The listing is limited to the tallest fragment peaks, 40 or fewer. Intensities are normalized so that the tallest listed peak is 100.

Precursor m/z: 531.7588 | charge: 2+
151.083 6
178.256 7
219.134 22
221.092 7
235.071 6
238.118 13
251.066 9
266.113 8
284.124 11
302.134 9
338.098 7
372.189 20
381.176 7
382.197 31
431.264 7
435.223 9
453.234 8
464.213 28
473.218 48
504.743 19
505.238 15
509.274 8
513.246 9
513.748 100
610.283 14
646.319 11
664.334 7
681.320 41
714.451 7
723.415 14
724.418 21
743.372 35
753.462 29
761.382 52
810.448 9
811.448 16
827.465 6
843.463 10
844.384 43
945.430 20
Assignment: ETAPPNAYTV 99%
Calculated mass: 1061.5029 Da
Mass error: +0.1 ppm
Share of listed intensity explained: 43%
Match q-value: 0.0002
Protein's organism: Homo sapiens
Precursor neutral mass: 1061.503 Da
Fragment assignments:
  219.134 y2
  284.124 b3-H2O
  302.134 b3
  381.176 b4-H2O
  382.197 y3
  435.223 y4-H2O
  453.234 y4
  610.283 b6
  646.319 y6-H2O
  664.334 y6
  681.320 b7
  743.372 y7-H2O
  761.382 y7
  844.384 b8
  945.430 b9

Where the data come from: Sampled organism(s): Homo sapiens. Experimental condition: material: brain tumor tissue; clinical group: medulloblastoma; extract: HLA class I immunoprecipitation (W6/32). Was there a digestion step? No, the peptides were measured without protease treatment. These are CID spectra acquired on Orbitrap Fusion Lumos.